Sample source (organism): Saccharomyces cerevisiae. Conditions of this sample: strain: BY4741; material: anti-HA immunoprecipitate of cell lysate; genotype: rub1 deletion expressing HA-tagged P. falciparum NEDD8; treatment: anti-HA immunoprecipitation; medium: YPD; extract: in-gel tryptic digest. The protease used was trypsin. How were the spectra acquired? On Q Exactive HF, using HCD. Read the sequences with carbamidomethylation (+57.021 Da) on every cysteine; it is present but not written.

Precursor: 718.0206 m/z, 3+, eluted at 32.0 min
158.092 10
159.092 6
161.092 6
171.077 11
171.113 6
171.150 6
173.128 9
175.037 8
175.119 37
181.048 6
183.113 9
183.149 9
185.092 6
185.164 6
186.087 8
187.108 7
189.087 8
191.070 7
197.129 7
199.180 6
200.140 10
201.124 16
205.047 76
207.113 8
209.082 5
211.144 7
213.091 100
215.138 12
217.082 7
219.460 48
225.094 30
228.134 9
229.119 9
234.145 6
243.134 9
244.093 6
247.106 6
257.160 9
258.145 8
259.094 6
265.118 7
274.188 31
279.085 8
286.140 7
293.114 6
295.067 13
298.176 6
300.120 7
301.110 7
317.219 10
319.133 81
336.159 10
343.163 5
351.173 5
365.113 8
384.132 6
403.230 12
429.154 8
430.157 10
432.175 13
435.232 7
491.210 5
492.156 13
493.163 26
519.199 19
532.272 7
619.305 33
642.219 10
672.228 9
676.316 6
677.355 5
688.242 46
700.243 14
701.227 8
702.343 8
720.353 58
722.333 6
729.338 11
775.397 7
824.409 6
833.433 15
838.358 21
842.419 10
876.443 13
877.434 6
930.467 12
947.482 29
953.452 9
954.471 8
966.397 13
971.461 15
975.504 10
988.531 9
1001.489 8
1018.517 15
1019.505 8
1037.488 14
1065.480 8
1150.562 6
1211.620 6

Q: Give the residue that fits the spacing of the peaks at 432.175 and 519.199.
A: Here the gap is 87.024, a match for serine (S) with its residue mass of 87.032.

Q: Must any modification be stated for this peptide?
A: No modification to report.

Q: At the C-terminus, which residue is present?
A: That is arginine (R).

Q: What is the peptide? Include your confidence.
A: YMHSPLLEYANLTSEEVR
Assignment confidence: very high

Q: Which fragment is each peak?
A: 158.09: y1-NH3 | 175.12: y1 | 257.16: y2-NH3 | 274.19: y2 | 298.18: internal SPL | 403.23: y3 | 432.18: b3 | 435.23: internal HSPL | 491.21: a4 | 519.20: b4 | 532.27: y4 | 619.31: y5 | 702.34: y6-H2O | 720.35: y6 | 729.34: b6 | 824.41: b7-H2O | 833.43: y7 | 842.42: b7 | 947.48: y8 | 953.45: b8-H2O | 971.46: b8 | 1001.49: y9-NH3 | 1018.52: y9